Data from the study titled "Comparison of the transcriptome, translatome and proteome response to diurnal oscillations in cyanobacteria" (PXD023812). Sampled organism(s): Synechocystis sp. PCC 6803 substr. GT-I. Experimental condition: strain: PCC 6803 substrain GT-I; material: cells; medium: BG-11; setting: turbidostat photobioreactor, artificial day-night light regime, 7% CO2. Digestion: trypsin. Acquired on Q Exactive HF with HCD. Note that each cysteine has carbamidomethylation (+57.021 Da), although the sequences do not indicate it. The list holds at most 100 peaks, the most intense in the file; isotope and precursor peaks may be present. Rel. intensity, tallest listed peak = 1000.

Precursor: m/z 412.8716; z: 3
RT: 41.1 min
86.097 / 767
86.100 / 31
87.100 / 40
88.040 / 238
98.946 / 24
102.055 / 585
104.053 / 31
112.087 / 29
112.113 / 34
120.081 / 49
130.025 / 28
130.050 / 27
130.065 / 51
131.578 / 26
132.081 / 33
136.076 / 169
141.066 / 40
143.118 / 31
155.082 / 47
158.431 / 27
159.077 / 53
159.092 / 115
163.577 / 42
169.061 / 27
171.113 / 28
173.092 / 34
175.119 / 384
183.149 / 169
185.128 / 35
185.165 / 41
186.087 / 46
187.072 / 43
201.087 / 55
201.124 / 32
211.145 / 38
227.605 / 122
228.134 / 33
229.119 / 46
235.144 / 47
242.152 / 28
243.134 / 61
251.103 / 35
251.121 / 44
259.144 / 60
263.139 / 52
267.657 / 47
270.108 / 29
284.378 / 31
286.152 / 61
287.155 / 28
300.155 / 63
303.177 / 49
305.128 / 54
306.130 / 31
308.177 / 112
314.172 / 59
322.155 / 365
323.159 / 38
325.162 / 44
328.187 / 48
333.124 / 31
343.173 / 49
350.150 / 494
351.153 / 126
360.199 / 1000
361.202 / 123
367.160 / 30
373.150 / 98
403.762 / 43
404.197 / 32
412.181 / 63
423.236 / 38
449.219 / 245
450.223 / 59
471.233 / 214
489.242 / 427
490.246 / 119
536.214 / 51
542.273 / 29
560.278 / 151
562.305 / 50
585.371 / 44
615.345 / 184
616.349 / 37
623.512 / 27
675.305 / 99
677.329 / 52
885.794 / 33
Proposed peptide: WYVIDAEGQR
ID confidence: 99%
Modifications: none; Elemental formula: C56H81N15O17; Theoretical neutral mass: 1235.5935 Da; Share of listed intensity explained: 74%; Taxon: Synechocystis sp.
Peak identities: 86.097 imm L/I, 87.100 imm L/I M+1, 88.040 imm D, 102.055 imm E, 112.087 imm R-NH3, 136.076 imm Y, 159.077 DA-CO internal, 159.092 imm W, 173.092 AE-CO internal, 175.119 y1, 186.087 GQ internal, 187.072 DA internal, 201.087 AE internal, 201.124 ID-CO internal, 229.119 ID internal, 235.144 YV-CO internal, 263.139 YV internal, 286.152 y2-NH3, 287.155 y2-NH3 M+1, 300.155 IDA internal, 303.177 y2, 322.155 a2, 323.159 a2 M+1, 328.187 VID internal, 343.173 y3-NH3, 350.150 b2, 351.153 b2 M+1, 360.199 y3, 361.202 y3 M+1, 449.219 b3, 450.223 b3 M+1, 471.233 y4-H2O, 489.242 y4, 490.246 y4 M+1, 542.273 y5-H2O, 560.278 y5, 562.305 b4, 675.305 y6, 677.329 b5